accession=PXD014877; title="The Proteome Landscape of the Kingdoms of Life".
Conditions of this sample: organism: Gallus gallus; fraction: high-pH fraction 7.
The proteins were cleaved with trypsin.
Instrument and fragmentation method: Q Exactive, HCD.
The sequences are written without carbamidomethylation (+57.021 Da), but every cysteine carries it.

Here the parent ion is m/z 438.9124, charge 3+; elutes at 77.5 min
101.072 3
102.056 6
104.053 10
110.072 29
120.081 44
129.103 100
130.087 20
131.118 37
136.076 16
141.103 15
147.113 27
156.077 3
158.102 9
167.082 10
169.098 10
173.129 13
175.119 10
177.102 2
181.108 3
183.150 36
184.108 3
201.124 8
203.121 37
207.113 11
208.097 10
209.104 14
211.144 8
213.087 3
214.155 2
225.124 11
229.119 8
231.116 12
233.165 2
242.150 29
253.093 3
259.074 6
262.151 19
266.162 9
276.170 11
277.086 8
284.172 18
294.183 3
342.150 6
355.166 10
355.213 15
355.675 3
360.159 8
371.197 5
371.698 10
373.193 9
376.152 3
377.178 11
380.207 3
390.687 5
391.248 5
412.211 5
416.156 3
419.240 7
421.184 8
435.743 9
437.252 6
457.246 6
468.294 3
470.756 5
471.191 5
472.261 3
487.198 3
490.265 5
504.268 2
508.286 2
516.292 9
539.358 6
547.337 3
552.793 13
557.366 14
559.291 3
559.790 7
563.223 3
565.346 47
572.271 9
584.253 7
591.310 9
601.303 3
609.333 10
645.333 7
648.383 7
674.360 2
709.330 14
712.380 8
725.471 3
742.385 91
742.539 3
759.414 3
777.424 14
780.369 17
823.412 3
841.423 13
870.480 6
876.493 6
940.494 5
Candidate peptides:
#1 PLSFKPENNIR: 0.99
Share of listed intensity explained: 23%
Cleavages seen: 8 of 10
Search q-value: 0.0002
Protein's organism: Gallus gallus
Order not shown by the fragments: S3-F4, N9-I10
Peaks accounted for: 102.06 [imm E], 120.08 [imm F], 175.12 [y1], 183.15 [a2], 211.14 [b2], 371.70 [y6 2+], 435.74 [y7 2+], 457.25 [b8 2+], 516.29 [y4], 552.79 [y9 2+], 609.33 [y10 2+], 645.33 [y5], 742.39 [y6], 870.48 [y7]